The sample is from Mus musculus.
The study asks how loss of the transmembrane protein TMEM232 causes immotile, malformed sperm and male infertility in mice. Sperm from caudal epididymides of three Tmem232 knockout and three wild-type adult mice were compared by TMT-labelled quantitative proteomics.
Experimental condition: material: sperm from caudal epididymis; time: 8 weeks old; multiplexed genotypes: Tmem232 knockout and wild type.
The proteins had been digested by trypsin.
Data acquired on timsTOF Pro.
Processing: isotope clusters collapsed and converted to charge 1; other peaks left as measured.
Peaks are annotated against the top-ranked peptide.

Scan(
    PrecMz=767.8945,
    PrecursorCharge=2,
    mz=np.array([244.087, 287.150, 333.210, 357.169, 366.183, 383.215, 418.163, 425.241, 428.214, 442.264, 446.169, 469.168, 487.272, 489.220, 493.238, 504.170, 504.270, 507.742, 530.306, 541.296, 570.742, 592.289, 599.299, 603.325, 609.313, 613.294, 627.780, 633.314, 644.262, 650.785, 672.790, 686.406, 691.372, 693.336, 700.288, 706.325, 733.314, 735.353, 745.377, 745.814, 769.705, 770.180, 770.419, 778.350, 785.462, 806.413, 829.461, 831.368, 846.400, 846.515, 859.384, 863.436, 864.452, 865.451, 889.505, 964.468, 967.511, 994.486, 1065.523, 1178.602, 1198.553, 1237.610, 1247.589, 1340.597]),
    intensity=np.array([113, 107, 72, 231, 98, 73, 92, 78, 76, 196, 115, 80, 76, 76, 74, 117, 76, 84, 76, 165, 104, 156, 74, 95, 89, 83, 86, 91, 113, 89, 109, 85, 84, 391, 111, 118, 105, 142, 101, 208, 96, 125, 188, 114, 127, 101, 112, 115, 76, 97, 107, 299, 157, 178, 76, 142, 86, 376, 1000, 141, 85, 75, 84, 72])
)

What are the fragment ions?
y3 333.210
y6 592.289
y7 693.336
y8 806.413
y9 863.436
y10 994.486
y11 1065.523
y12 1178.602
b4 357.169
b6 541.296
y9-NH3 846.400
y13-H2O++ 609.313

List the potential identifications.
ADIGIAMGITGSDVSK
Chance of being right: 99%
Close rivals: nothing close

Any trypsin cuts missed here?
There are none.

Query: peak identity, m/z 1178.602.
m/z 1178.602 = y12; the last 12 residues (IAMGITGSDVSK), charge 1+.